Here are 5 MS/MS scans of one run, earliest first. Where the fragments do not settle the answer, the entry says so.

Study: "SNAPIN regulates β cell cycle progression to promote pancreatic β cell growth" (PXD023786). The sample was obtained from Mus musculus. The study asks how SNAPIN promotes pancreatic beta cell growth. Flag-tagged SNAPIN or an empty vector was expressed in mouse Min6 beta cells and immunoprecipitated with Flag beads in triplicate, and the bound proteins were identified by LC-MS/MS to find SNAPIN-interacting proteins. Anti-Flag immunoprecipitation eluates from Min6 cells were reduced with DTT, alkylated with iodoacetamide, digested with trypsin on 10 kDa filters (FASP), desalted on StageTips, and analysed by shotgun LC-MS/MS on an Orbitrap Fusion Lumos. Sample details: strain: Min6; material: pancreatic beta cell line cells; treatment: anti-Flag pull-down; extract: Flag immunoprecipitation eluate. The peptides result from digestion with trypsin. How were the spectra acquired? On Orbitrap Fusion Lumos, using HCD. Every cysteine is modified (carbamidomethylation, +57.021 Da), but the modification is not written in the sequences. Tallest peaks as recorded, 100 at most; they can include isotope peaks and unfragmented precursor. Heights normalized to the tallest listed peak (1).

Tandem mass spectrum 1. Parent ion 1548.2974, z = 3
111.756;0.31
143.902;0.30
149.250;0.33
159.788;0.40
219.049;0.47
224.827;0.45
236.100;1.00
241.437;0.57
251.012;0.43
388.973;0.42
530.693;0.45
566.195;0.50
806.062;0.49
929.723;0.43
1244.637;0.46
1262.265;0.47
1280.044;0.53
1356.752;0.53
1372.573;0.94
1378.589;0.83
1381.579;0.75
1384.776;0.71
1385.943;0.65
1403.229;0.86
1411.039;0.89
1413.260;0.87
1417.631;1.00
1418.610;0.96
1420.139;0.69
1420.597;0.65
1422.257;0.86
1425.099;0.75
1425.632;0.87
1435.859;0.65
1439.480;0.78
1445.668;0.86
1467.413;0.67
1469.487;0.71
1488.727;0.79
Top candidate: unknown

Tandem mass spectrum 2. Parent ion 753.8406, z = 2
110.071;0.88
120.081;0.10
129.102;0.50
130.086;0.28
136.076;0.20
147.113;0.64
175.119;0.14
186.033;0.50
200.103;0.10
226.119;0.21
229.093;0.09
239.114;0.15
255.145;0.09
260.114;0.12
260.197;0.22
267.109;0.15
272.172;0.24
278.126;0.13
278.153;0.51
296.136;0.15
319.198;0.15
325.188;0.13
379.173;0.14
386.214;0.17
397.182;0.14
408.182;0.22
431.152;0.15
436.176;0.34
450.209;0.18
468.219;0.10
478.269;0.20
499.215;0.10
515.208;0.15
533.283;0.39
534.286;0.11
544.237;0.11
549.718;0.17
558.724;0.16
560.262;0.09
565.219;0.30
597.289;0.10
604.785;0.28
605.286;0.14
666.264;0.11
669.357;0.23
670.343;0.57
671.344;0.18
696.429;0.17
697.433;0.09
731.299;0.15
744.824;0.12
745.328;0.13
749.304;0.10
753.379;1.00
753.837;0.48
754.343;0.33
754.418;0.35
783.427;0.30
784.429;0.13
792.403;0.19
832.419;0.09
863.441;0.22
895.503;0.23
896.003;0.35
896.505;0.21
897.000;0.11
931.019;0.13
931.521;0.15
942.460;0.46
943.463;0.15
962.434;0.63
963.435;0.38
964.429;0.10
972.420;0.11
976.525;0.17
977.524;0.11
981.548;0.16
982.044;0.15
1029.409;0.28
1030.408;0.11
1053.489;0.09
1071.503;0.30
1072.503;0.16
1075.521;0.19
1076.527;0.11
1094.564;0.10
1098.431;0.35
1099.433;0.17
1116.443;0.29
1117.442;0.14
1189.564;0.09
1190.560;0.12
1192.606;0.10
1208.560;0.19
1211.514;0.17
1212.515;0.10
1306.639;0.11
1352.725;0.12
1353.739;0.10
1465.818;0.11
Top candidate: unassigned
Several fragments fit a peptide of similar m/z: ASHTAPQVLFSHREPPLELK (3+), giving 147.113 is y1, 260.197 is y2, 296.136 is b3, 397.182 is b4, 468.219 is b5, 696.429 is y6, 792.403 is b8, 1352.725 is y11, 1465.818 is y12

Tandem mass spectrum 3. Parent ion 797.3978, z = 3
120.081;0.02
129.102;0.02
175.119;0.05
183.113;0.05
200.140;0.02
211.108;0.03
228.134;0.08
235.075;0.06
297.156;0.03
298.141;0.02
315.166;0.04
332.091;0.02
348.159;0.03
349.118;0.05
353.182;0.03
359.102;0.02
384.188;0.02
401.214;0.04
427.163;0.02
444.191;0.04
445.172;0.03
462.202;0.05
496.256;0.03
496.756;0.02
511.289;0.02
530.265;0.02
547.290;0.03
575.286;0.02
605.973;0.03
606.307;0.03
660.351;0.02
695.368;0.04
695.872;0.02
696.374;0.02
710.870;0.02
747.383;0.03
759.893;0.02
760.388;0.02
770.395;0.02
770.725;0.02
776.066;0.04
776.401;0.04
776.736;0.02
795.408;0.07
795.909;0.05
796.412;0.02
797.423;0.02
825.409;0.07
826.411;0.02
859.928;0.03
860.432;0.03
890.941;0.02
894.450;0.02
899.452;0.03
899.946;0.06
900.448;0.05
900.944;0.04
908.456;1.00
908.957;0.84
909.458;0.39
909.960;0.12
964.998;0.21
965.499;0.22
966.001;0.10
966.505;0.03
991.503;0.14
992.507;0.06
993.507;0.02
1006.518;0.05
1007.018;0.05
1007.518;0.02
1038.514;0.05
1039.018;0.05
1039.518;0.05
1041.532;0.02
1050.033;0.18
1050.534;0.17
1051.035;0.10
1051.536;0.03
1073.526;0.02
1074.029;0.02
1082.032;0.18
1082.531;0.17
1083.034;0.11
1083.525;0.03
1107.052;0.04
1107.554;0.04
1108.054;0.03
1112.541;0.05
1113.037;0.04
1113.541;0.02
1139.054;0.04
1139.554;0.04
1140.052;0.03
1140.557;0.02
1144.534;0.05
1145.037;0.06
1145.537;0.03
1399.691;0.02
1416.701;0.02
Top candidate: LNSM[+15.9949]LPEAERLEPFSMKPER (high, 99%)
Error: -2.3 ppm
Peak annotations: 175.119 is y1 +R, 401.214 is y3 +PE, 660.351 is y5 +MK, 747.383 is y6 +S, 894.450 is y7 +F, 991.503 is y8 +P, 496.256 is y8^2, 695.368 is y11^2 +RLE, 759.893 is y12^2 +E, 795.408 is y13^2 +A, 859.928 is y14^2 +E, 908.456 is y15^2 +P, 964.998 is y16^2 +L, 1038.514 is y17^2 +M[+15.9949], 1082.032 is y18^2 +S, 1139.054 is y19^2 +N, 228.134 is b2 +LN, 315.166 is b3 +S, 462.202 is b4 +M[+15.9949], 575.286 is b5 +L, 1399.691 is b12, 384.188 is y3-NH3, 899.452 is y15-H2O^2, 899.946 is y15-NH3^2, 1006.518 is y17-CH4SO^2, 1050.033 is y18-CH4SO^2, 1107.052 is y19-CH4SO^2, 211.108 is b2-NH3, 297.156 is b3-H2O, 298.141 is b3-NH3, 444.191 is b4-H2O, 445.172 is b4-NH3, 511.289 is b5-CH4SO, 200.140 is a2, 547.290 is a5, 776.066 is parent-CH4SO^3, 235.075 is internal SM[+15.9949], 348.159 is internal SM[+15.9949]L, 349.118 is internal NSM[+15.9949], 120.081 is imm. F, 496.756 is y8^2 M+1, 695.872 is y11^2 M+1, 696.374 is y11^2 M+2, 760.388 is y12^2 M+1, 776.401 is parent-CH4SO^3 M+1, 776.736 is parent-CH4SO^3 M+2, 795.909 is y13^2 M+1, 796.412 is y13^2 M+2, 860.432 is y14^2 M+1, 900.448 is y15-NH3^2 M+1, 900.944 is y15-NH3^2 M+2, 908.957 is y15^2 M+1, 909.458 is y15^2 M+2, 909.960 is y15^2 M+3, 965.499 is y16^2 M+1, 966.001 is y16^2 M+2, 966.505 is y16^2 M+3, 992.507 is y8 M+1, 993.507 is y8 M+2, 1007.018 is y17-CH4SO^2 M+1, 1007.518 is y17-CH4SO^2 M+2, 1039.018 is y17^2 M+1, 1039.518 is y17^2 M+2, 1050.534 is y18-CH4SO^2 M+1, 1051.035 is y18-CH4SO^2 M+2, 1051.536 is y18-CH4SO^2 M+3, 1082.531 is y18^2 M+1, 1083.034 is y18^2 M+2, 1107.554 is y19-CH4SO^2 M+1, 1108.054 is y19-CH4SO^2 M+2, 1139.554 is y19^2 M+1, 1140.052 is y19^2 M+2, 1140.557 is y19^2 M+3

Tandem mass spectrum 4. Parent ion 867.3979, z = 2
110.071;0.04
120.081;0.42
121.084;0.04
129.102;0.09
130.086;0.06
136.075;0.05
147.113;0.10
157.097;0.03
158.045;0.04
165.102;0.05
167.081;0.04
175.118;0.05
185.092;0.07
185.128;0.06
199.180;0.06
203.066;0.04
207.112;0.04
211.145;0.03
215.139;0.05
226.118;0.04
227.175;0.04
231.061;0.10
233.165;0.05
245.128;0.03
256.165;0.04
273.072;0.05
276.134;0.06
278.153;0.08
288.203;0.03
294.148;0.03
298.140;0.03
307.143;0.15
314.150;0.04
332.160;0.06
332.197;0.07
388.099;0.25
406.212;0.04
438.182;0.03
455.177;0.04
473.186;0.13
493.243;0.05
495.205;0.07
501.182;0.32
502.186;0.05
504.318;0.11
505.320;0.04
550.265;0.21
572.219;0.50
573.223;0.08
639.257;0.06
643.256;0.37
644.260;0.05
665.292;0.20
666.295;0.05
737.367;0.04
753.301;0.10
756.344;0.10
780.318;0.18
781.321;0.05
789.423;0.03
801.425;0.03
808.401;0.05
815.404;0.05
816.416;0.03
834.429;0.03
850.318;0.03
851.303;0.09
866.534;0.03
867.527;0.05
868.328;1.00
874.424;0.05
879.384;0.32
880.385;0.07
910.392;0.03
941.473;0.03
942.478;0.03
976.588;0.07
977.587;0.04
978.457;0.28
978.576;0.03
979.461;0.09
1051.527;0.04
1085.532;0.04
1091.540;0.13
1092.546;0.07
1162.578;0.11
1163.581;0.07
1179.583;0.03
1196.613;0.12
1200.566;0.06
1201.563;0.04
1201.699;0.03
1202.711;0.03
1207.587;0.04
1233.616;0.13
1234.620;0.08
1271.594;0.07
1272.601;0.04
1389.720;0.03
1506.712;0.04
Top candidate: no peptide assigned

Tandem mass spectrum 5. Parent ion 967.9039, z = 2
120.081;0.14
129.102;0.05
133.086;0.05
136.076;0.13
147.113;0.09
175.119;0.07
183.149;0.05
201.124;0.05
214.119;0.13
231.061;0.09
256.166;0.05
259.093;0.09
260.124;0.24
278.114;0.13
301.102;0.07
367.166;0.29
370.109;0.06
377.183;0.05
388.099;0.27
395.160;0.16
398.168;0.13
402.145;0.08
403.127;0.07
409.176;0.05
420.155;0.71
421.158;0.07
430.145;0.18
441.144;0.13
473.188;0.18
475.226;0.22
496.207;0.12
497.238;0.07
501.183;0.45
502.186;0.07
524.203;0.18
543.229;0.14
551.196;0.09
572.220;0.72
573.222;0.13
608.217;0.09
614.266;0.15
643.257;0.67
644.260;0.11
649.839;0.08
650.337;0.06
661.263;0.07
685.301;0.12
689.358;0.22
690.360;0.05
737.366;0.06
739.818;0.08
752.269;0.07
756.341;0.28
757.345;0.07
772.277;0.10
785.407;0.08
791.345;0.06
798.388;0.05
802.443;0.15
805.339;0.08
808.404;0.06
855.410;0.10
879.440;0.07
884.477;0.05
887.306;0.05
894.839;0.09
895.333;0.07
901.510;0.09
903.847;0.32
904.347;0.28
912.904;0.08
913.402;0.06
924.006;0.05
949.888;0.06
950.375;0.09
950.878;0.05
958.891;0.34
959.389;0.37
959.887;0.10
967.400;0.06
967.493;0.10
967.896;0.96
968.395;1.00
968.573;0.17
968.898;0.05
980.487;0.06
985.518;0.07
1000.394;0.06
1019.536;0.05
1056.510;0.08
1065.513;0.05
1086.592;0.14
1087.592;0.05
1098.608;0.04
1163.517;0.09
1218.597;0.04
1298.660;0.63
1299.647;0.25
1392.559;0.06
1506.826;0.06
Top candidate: unassigned